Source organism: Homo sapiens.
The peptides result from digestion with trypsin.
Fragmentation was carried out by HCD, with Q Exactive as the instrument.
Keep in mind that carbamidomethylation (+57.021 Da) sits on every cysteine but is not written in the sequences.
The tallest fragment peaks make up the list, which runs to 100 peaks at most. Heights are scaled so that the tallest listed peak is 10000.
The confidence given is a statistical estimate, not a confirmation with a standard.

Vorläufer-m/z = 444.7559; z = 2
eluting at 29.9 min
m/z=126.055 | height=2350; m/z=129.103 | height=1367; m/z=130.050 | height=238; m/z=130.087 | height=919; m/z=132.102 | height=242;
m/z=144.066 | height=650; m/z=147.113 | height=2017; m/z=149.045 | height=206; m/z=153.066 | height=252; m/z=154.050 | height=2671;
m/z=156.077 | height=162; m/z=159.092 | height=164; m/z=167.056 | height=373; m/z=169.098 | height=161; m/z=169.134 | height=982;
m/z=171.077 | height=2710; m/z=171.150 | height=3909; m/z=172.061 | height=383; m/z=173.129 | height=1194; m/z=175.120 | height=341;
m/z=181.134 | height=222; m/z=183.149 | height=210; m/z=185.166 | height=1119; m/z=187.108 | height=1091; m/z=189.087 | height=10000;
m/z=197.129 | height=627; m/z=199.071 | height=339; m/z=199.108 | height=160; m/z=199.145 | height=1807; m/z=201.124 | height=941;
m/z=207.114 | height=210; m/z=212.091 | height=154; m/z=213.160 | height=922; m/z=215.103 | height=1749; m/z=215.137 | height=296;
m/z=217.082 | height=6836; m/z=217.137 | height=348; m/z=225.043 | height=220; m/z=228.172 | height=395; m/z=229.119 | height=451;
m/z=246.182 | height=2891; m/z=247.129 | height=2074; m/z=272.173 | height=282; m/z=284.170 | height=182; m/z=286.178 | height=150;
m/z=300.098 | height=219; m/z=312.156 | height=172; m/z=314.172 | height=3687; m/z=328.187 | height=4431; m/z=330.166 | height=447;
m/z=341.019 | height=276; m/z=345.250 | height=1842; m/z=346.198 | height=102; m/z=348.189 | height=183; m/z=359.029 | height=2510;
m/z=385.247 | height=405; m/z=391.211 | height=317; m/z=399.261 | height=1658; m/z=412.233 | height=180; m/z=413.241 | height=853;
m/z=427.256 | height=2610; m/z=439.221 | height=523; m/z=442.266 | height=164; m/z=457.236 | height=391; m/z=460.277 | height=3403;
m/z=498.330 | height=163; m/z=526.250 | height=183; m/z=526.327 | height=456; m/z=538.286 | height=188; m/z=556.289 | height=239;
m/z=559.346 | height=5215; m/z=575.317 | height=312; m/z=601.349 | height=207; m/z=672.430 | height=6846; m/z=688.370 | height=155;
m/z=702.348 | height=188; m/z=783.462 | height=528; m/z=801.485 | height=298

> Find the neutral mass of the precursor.
Evaluating 2 × (m/z − 1.00728) gives 887.497 Da.

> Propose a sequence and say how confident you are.
SEIVDVVK
Certainty: very strong, 99%

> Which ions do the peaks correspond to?
y1-H2O = 129.103 | y1-NH3 = 130.087 | y1 = 147.113 | int VV-CO = 171.150 | int IV-CO = 185.166 | int VD-CO = 187.108 | a2 = 189.087 | b2-H2O = 199.071 | int VV = 199.145 | int IV = 213.160 | int VD = 215.103 | b2 = 217.082 | y2-H2O = 228.172 | y2 = 246.182 | b3-H2O = 312.156 | int VDV = 314.172 | int IVD = 328.187 | b3 = 330.166 | y3 = 345.250 | int VDVV = 413.241 | int IVDV = 427.256 | y4-H2O = 442.266 | y4 = 460.277 | b5-H2O = 526.250 | y5 = 559.346 | y6 = 672.430 | y7-H2O = 783.462

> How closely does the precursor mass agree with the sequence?
The calculated m/z comes out at 444.7555, for an error of +1.0 ppm.

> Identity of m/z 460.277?
m/z 460.277 is due to y4, that is, the last 4 residues (DVVK), charge 1+.